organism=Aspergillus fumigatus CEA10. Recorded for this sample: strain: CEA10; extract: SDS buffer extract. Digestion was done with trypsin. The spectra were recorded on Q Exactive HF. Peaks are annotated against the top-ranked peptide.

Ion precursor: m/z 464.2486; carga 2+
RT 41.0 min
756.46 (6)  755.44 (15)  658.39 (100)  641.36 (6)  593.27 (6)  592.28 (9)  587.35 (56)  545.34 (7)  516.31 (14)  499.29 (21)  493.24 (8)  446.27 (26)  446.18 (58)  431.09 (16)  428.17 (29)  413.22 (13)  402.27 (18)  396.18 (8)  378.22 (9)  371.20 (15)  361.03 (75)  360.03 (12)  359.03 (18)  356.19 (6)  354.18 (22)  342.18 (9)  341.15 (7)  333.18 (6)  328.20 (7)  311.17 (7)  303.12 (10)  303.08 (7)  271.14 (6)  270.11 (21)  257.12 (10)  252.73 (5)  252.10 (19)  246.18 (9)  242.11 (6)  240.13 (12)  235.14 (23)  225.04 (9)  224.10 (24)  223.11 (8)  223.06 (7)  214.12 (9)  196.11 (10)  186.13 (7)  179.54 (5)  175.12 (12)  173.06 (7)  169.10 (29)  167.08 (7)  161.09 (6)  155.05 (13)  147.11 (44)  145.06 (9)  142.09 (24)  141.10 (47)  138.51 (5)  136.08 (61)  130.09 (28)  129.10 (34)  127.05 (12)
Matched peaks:
129.10	y1-H2O
130.09	y1-NH3
145.06	a2
147.11	y1
155.05	b2-H2O
173.06	b2
240.13	internal-PAA
242.11	a3
246.18	y2
252.10	b3-H2O
257.12	internal-AAN
270.11	b3
271.14	internal-NVG
341.15	b4
342.18	internal-ANVG
354.18	internal-PAAN
356.19	internal-AANV
378.22	y8^2
402.27	y4
499.29	y5-NH3
516.31	y5
587.35	y6
641.36	y7-NH3
658.39	y7
755.44	y8
Peptide matches:
- [+27.9949]-GSPAANVGVK (0.85)
Formula: C39H66N12O14
Monoisotopic mass: 926.4821 Da
Bonds covered: 7 of 9
Source protein: Transthyretin (TTR, O46375)
Precursor neutral mass: 926.483 Da
Order not shown by the fragments: G1-S2, V7-G8